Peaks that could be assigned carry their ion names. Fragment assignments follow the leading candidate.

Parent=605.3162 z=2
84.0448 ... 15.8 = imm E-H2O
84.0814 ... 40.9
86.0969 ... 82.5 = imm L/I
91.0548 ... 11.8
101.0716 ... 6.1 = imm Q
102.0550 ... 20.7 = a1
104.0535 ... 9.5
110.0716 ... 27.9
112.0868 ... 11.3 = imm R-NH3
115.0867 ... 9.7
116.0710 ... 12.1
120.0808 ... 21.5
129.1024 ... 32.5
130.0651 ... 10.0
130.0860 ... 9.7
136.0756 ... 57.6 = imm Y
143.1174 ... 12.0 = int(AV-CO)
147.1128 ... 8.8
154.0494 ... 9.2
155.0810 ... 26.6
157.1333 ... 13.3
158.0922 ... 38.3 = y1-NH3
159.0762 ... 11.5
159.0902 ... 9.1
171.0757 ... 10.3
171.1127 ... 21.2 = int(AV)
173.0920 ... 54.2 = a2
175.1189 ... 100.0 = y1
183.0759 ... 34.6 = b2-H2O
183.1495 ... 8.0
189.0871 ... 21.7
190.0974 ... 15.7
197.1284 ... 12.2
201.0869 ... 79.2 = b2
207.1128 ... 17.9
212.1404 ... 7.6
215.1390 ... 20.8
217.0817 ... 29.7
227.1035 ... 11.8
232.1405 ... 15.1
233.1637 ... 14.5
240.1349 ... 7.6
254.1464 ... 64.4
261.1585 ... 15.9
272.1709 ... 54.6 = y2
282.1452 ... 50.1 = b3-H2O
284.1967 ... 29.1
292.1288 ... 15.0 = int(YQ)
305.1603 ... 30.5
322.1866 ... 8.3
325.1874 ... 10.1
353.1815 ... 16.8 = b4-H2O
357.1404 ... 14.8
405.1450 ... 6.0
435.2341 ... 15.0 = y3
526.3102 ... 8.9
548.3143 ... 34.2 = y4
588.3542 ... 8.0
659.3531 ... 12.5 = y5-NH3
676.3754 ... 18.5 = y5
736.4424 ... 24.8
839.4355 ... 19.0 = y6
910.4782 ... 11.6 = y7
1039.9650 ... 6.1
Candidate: EAVAYQIYPR
How sure: almost certain, 99%
Mods: none
Calculated monoisotopic mass: 1208.6190 Da
Precursor error: -0.9 ppm
Share of listed intensity explained: 53%
Bonds covered: 8 of 9
Protein match: Alpha-glucosidase (gsj, A0A0B6ALM8)
Location: 8-17
Species: Priestia megaterium
Precursor neutral mass: 1208.618 Da
Residues the ladder does not order: E1-A2

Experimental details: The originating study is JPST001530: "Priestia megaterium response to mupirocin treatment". The biological material was derived from Priestia megaterium NBRC 15308 = ATCC 14581. Proteomic analysis of Priestia megaterium cells on a Q Exactive mass spectrometer. Conditions of this sample: strain: NBRC 15308 (ATCC 14581). The digesting enzyme was trypsin. The data come from Q Exactive.